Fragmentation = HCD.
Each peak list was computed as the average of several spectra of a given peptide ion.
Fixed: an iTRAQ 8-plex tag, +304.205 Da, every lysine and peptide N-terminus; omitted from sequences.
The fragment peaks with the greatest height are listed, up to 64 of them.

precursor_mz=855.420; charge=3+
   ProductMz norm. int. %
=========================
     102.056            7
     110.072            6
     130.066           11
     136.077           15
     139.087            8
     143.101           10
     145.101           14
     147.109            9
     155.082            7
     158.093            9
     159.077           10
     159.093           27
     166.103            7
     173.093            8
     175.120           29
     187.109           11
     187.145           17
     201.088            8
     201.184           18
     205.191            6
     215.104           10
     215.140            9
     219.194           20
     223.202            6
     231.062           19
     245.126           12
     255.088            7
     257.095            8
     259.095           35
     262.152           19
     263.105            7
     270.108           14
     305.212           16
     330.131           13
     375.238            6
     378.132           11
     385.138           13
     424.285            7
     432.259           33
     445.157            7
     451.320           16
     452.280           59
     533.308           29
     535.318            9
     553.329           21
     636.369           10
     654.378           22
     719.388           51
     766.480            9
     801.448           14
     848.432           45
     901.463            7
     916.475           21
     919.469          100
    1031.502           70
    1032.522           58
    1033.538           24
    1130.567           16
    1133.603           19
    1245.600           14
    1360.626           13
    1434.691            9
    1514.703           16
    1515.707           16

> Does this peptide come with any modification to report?
Nope.

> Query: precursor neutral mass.
The m/z less the proton mass (1.00728), all multiplied by 3, is 2563.238 Da.

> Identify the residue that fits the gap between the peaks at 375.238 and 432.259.
Subtraction gives 57.021, which matches the residue mass of glycine (G) (57.021).

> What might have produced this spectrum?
{"FTTFDDVDDATIAEWTGLSR": "99%"}

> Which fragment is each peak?
mz,ion
102.056,immonium E
145.101,internal AT-CO
155.082,internal AT-H2O
158.093,y1-NH3
159.077,internal TG
159.093,immonium W
173.093,internal AT
175.120,y1
187.109,internal DV-CO
187.145,internal TI-CO
201.088,internal AE
215.104,internal DV
215.140,internal TI
231.062,internal DD
245.126,y2-NH3
262.152,y2
263.105,internal FD
305.212,intact tag
330.131,internal DDV
375.238,y3
378.132,internal FDD
424.285,a1
432.259,y4
445.157,internal DDVD
452.280,b1
533.308,y5
535.318,b2-H2O
553.329,b2
636.369,b3-H2O
654.378,b3
719.388,y6
801.448,b4
848.432,y7
901.463,y8-H2O
916.475,b5
919.469,y8
1031.502,b6
1032.522,b6 13C
1033.538,b6 13C2
1130.567,b7
1133.603,y10
1245.600,b8
1360.626,b9
1434.691,y13
1514.703,b11-H2O
1515.707,b11-H2O 13C